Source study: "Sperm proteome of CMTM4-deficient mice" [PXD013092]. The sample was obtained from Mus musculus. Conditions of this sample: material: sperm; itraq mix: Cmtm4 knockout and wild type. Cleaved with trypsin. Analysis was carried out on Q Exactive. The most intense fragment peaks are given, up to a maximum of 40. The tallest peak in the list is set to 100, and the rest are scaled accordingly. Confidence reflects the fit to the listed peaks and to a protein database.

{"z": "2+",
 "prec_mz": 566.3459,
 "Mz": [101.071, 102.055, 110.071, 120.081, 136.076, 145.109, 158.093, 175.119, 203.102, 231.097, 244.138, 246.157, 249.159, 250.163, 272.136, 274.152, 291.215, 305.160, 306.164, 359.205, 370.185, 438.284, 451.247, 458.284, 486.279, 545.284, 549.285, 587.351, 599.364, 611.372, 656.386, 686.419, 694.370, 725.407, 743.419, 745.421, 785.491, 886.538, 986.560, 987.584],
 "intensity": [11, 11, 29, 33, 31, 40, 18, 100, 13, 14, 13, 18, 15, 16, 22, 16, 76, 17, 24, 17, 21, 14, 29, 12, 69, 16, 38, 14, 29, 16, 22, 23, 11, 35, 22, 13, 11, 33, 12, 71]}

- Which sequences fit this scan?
  [iTRAQ4plex]-TTVVAELVR (high)

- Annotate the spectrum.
  175.119: y1
587.351: y5
686.419: y6
785.491: y7
886.538: y8
246.157: b1
745.421: b6
158.093: y1-17
102.055: E immonium
145.109: tag ion

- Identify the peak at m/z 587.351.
  That peak, m/z 587.351, is y5: the last 5 residues (AELVR), charge 1+.